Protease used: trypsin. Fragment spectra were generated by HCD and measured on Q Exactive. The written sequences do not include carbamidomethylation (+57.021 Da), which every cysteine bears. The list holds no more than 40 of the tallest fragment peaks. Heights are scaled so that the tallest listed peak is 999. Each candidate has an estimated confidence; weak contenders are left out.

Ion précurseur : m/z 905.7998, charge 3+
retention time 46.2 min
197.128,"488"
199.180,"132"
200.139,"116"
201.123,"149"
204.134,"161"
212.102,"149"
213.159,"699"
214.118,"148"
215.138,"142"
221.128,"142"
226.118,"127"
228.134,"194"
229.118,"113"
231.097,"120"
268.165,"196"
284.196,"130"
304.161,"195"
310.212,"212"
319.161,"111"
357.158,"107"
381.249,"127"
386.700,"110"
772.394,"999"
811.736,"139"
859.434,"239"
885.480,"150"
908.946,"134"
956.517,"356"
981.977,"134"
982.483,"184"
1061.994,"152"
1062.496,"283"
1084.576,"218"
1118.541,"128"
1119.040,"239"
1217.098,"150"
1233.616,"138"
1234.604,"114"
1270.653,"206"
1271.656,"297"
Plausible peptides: {"LVAPVLCFTSEEVWQALPNKEER": "very strong, 99%"}
Mods: only the fixed ones
Calculated mass: 2714.3738 Da
Precursor mass error: +1.4 ppm
Intensity explained: 71%
Backbone bonds with an ion: 12 of 22
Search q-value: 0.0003
From protein: Isoleucine--tRNA ligase (ileS, H1D0X8)
Precursor neutral mass: 2714.378 Da
Residues whose order the peaks leave open: L1-V2, F8-V13, P18-E21, E22-R23
Identified fragments:
  197.13 int(PV)
  201.12 int(EV-CO)
  212.10 int(PN)
  213.16 b2
  229.12 int(EV)
  268.17 int(VAP)
  284.20 b3
  304.16 y2
  310.21 int(PVL)
  381.25 b4
  386.70 y6(2+)
  772.39 y6
  885.48 y7
  956.52 y8
  981.98 y16(2+)
  982.48 y16(2+) isotope
  1061.99 y17(2+)
  1062.50 y17(2+) isotope
  1084.58 y9
  1118.54 y18(2+)
  1119.04 y18(2+) isotope
  1270.65 y10
  1271.66 y10 isotope